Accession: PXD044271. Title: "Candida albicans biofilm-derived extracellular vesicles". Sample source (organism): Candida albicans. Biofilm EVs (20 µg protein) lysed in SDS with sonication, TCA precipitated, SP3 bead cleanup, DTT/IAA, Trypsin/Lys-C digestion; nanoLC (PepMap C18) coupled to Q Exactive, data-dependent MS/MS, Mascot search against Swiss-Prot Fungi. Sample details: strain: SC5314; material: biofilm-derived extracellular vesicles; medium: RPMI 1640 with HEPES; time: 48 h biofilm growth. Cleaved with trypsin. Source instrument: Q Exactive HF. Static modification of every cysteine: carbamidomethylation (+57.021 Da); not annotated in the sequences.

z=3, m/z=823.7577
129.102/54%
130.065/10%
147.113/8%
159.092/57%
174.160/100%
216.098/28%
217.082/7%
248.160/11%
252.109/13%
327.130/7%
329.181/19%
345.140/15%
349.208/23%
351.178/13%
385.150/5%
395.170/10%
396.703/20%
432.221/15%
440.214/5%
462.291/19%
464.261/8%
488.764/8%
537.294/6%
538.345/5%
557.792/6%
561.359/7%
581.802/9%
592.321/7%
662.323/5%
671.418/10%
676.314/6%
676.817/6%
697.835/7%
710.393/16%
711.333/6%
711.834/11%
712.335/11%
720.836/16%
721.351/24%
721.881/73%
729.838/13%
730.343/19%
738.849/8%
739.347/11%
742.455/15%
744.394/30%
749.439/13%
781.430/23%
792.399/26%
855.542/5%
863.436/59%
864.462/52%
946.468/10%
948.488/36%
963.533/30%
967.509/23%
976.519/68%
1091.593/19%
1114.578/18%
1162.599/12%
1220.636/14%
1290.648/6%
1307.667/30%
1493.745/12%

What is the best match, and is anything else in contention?
NHVLGAEAALWSEQVDSTVLTTK 99%

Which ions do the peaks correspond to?
129.10,y1-18
147.11,y1
159.09,imm(W)
217.08,internal SE
248.16,y2
252.11,b2
327.13,internal SEQ-18
345.14,internal SEQ
349.21,y3
351.18,b3
396.70,b8^2
432.22,b9^2
462.29,y4
464.26,b4
488.76,b10^2
537.29,y10-18^2
561.36,y5
581.80,b11^2
592.32,b6
749.44,y7
792.40,b8
863.44,b9
864.46,y8
963.53,y9
976.52,b10
1091.59,y10
1162.60,b11
1220.64,y11
1290.65,y12-17
1307.67,y12
1493.75,y13